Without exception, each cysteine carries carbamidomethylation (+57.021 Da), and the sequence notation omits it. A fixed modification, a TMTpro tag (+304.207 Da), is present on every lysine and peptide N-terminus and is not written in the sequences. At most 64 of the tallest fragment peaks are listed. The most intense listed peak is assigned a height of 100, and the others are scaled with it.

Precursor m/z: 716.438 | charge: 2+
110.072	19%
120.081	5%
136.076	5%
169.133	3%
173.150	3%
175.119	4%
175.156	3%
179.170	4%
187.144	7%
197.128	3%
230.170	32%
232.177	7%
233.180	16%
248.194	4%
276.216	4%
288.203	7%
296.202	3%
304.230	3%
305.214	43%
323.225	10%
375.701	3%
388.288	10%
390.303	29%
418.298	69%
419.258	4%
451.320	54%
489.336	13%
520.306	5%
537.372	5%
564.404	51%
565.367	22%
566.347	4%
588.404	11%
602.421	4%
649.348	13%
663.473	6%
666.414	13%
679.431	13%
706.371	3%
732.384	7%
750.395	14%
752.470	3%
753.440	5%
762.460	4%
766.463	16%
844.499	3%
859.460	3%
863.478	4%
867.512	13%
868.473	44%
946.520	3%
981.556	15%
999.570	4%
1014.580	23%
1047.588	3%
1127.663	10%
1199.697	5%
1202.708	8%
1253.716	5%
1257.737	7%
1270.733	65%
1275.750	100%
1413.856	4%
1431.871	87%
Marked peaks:
y1: 451.320
y2: 564.404
y3: 679.431
y4: 766.463
y5: 867.512
y6: 1014.580
b1: 418.298
b2: 565.367
b3: 666.414
b4: 753.440
b5: 868.473
b6: 981.556
a1: 390.303
a2: 537.372
precursor: 1431.871
immonium F: 120.081
cleaved tag: 305.214
Matches:
* LFTSDLK (prob. 99%)
PTMs: only the fixed ones
Chemical formula: C54[13C]14H112N10[15N]4O18
Calculated mass: 1430.8630 Da
Explained intensity: 52%
Species: Python bivittatus
Residues whose order the peaks leave open: none

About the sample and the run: The sample is from Python bivittatus. Conditions of this sample: material: heart ventricle tissue; mixed: pooled feeding timepoints (TMT multiplex). Peptides were produced with trypsin as the protease. Instrument for these spectra: Q Exactive HF-X. Charge deconvolution was applied to those fragments whose charge was readable.